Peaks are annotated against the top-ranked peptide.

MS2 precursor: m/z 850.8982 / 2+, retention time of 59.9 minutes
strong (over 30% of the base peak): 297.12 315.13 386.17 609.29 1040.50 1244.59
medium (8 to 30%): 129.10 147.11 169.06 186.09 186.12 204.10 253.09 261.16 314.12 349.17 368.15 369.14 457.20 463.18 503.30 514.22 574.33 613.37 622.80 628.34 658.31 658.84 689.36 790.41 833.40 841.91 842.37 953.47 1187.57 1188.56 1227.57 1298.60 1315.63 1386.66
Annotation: 129.10 [y1-H2O] | 147.11 [y1] | 169.06 [b2-H2O] | 186.09 [int GQ] | 261.16 [y2] | 297.12 [b3-H2O] | 315.13 [b3] | 368.15 [b4-H2O] | 369.14 [b4-NH3] | 386.17 [b4] | 457.20 [b5] | 503.30 [y4] | 514.22 [b6] | 574.33 [y5] | 622.80 [y11 2+] | 658.31 [y12 2+] | 689.36 [y6] | 790.41 [y7] | 842.37 [parent-NH3 2+] | 953.47 [y8] | 1040.50 [y9] | 1187.57 [y10] | 1227.57 [y11-NH3] | 1244.59 [y11] | 1298.60 [y12-NH3] | 1315.63 [y12] | 1386.66 [y13]
Candidate sequences:
1. [Formyl]-TGQAAGFSYTDANKNK (0.85)
Modified residues: formylation on the N-terminus | Molecular formula: C72H109N21O27 | Bond coverage: 12 of 15 | Taxon: Mus musculus | Measured neutral mass: 1699.782 Da | Residues the ladder does not order: T1-Q3, N13-K14

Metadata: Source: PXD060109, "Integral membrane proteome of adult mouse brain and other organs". Taxonomy: Mus musculus. Sample conditions: genotype: wild type; material: skeletal muscle; extract: integral membrane fraction (carbonate-extracted); time: adult. The digest was prepared with trypsin.